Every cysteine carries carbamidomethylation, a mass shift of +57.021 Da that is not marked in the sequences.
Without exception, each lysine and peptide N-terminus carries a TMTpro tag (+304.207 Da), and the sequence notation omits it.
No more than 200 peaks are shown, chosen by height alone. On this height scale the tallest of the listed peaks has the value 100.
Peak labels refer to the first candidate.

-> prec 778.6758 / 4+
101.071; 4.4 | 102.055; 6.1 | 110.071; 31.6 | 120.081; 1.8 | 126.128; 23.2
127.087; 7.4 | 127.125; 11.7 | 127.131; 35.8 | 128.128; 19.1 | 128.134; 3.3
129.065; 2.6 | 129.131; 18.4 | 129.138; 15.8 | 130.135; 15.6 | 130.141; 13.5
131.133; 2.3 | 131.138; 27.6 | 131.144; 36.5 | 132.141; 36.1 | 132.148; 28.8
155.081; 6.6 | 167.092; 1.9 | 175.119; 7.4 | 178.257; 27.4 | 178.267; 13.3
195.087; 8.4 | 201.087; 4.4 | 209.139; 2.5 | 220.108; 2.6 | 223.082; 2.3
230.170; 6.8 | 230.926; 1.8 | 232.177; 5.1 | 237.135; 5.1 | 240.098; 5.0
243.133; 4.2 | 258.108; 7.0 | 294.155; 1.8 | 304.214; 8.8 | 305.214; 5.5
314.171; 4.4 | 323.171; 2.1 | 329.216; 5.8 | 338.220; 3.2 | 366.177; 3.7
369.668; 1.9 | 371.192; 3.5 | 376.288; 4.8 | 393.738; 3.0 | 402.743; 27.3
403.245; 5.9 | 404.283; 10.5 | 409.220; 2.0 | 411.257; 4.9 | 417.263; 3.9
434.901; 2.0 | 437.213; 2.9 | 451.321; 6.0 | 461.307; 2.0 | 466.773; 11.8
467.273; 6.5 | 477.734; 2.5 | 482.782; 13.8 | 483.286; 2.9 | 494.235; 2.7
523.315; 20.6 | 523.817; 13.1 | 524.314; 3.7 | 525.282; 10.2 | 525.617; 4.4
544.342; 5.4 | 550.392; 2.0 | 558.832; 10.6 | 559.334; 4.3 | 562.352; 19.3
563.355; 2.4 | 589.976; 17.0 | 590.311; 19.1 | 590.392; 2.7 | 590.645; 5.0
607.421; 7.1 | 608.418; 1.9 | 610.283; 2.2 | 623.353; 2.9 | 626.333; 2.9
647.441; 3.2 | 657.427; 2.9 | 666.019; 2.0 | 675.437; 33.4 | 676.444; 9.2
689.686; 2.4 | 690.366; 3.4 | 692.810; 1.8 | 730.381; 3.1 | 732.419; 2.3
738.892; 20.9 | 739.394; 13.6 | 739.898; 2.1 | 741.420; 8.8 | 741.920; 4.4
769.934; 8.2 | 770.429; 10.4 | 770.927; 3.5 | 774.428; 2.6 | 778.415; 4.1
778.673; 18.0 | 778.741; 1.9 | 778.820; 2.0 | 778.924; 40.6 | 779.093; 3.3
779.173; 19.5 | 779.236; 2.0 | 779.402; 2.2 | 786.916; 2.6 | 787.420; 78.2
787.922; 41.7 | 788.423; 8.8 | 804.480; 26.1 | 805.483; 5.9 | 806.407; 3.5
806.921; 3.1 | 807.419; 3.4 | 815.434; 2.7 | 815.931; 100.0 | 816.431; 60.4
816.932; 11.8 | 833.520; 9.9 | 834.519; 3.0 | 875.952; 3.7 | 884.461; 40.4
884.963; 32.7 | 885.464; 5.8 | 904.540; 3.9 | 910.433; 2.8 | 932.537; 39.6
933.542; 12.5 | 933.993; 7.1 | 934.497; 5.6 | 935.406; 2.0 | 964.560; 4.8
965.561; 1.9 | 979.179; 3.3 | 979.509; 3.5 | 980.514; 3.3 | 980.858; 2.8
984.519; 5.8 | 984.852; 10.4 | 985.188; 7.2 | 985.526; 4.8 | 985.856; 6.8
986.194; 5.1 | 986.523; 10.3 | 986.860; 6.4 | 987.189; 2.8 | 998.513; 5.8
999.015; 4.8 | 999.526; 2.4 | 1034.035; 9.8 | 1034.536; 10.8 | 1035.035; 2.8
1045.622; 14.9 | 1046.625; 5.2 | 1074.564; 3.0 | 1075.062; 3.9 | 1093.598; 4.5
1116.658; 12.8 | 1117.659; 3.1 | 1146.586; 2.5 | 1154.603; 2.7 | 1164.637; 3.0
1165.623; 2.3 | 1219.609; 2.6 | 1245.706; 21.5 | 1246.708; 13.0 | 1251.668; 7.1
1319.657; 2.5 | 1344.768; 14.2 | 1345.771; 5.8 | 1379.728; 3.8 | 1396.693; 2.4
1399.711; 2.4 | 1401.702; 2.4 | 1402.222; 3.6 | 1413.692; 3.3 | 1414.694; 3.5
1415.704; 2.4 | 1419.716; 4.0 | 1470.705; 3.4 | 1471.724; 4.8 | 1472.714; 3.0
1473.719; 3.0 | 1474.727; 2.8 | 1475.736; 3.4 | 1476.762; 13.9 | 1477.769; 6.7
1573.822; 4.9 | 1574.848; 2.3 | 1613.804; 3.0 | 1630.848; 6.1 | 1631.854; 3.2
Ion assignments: 175.12 (y1 +R); 607.42 (y2 +K); 304.21 (y2(2+)); 833.52 (y4 +PE); 417.26 (y4(2+)); 964.56 (y5 +M); 482.78 (y5(2+)); 1093.60 (y6 +E); 1164.64 (y7 +A); 1251.67 (y8 +S); 626.33 (y8(2+)); 1379.73 (y9 +Q); 690.37 (y9(2+)); 738.89 (y10(2+) +P); 1573.82 (y11 +P); 787.42 (y11(2+)); 525.28 (y11(3+)); 1630.85 (y12 +G); 815.93 (y12(2+)); 884.46 (y13(2+) +H); 589.98 (y13(3+)); 933.99 (y14(2+) +V); 998.51 (y15(2+) +E); 666.02 (y15(3+)); 1034.04 (y16(2+) +A); 689.69 (y16(3+)); 1154.60 (y18(2+) +QL); 404.28 (b1 +V); 461.31 (b2 +G); 562.35 (b3 +T); 675.44 (b4 +L); 804.48 (b5 +E); 932.54 (b6 +Q); 1045.62 (b7 +L); 1116.66 (b8 +A); 1245.71 (b9 +E); 1344.77 (b10 +V); 741.42 (b11(2+) +H); 769.93 (b12(2+) +G); 1074.56 (b18(2+)); 590.39 (y2-NH3); 730.38 (y10-NH3(2+)); 806.92 (y12-H2O(2+)); 875.95 (y13-NH3(2+)); 544.34 (b3-H2O); 657.43 (b4-H2O); 732.42 (b11-H2O(2+)); 376.29 (a1); 647.44 (a4); 904.54 (a6); 778.67 (precursor(4+)); 127.09 (int(GP-CO)); 155.08 (int(GP)); 167.09 (int(HG-CO)); 195.09 (int(HG)); 201.09 (int(AE)); 209.14 (int(VH-CO)); 237.14 (int(VH)); 240.10 (int(EQ-H2O)); 243.13 (int(LE)); 258.11 (int(EQ)); 294.16 (int(VHG)); 314.17 (int(LAE)); 323.17 (int(PPQ)); 366.18 (int(EVH)); 371.19 (int(LEQ)); 437.21 (int(AEVH)); 610.28 (int(PPQSAE)); 101.07 (imm(Q)); 102.06 (imm(E)); 110.07 (imm(H)); 305.21 (tag ion); 126.13 (reporter ion); 127.13 (reporter ion); 127.13 (reporter ion); 128.13 (reporter ion); 128.13 (reporter ion); 129.13 (reporter ion); 129.14 (reporter ion); 130.14 (reporter ion); 130.14 (reporter ion); 131.13 (reporter ion); 131.14 (reporter ion); 131.14 (reporter ion); 132.14 (reporter ion); 132.15 (reporter ion); 483.29 (y5(2+)+i); 525.62 (y11(3+)+i); 563.36 (b3+i); 590.31 (y13(3+)+i); 590.65 (y13(3+)+2i); 676.44 (b4+i); 739.39 (y10(2+)+i); 739.90 (y10(2+)+2i); 741.92 (b11(2+)+i); 770.43 (b12(2+)+i); 770.93 (b12(2+)+2i); 778.92 (precursor(4+)+i); 779.17 (precursor(4+)+2i); 787.92 (y11(2+)+i); 788.42 (y11(2+)+2i); 805.48 (b5+i); 807.42 (y12-H2O(2+)+i); 816.43 (y12(2+)+i); 816.93 (y12(2+)+2i); 834.52 (y4+i); 884.96 (y13(2+)+i); 885.46 (y13(2+)+2i); 933.54 (b6+i); 934.50 (y14(2+)+i); 965.56 (y5+i); 999.02 (y15(2+)+i); 1034.54 (y16(2+)+i); 1035.04 (y16(2+)+2i); 1046.63 (b7+i); 1075.06 (b18(2+)+i); 1117.66 (b8+i); 1246.71 (b9+i); 1345.77 (b10+i); 1631.85 (y12+i)
Proposed peptides:
1. VGTLEQLAEVHGPPQSAEMPEKR (prob. 99%)
Elemental formula: C123[13C]14H225N33[15N]4O42S
Theoretical neutral mass: 3110.6680 Da
Error: +2.0 ppm
Intensity explained: 78%
Bonds covered: 21 of 22
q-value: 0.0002
Protein: FYVE and coiled-coil domain-containing protein 1 (Fyco1, Q8VDC1)
Location: 541-563
Measured neutral mass: 3110.674 Da
Stretches of unproven order: P20-E21

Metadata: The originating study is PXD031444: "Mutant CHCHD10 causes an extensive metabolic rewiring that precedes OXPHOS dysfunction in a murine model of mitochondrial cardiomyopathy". The sample derives from Mus musculus. Conditions of this sample: material: heart. The digestion used trypsin. The mass spectrometer used was Orbitrap Fusion Lumos, with HCD as the fragmentation method.